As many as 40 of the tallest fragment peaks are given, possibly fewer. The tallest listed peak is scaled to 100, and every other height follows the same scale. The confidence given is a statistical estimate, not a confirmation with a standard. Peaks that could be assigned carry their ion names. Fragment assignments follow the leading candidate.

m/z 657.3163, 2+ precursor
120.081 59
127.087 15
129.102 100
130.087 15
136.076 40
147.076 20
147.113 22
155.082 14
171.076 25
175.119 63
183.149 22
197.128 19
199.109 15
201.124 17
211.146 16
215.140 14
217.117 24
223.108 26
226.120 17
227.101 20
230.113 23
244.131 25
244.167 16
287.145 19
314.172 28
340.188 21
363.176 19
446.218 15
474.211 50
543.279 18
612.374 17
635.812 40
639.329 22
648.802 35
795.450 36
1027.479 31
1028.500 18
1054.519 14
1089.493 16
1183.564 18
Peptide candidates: none found
Observed mass: 1312.618 Da

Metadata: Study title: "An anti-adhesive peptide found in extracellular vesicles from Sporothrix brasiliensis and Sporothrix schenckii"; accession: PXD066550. The biological material was derived from Sporothrix sp. The protease here was trypsin. For these measurements the instrument was Orbitrap Exploris 480 and fragmentation was done by HCD.